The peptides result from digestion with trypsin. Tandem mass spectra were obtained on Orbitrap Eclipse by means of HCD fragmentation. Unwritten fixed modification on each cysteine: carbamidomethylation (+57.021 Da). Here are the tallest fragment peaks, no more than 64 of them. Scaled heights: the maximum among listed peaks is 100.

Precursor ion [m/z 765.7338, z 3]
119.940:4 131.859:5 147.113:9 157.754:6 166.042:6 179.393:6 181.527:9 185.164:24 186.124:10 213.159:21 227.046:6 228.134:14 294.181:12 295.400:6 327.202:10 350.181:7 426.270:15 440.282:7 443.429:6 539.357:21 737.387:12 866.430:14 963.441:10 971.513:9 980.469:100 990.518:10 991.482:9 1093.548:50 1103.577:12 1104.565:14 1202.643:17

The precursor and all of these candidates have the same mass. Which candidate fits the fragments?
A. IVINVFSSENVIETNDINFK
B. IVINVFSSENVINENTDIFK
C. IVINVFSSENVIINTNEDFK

Chosen: B (IVINVFSSENVINENTDIFK). Matching b and y ions: 9 for A, 11 for B and 9 for C.

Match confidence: very strong, 99%
Assigned peaks: 147.113 = y1; 294.181 = y2; 737.387 = y6; 866.430 = y7; 980.469 = y8; 1093.548 = y9; 213.159 = b2; 440.282 = b4; 539.357 = b5; 1103.577 = b10; 1202.643 = b11; 963.441 = y8-NH3; 971.513 = b9-H2O; 185.164 = a2; 228.134 = int(IN); 327.202 = int(VIN); 426.270 = int(VINV)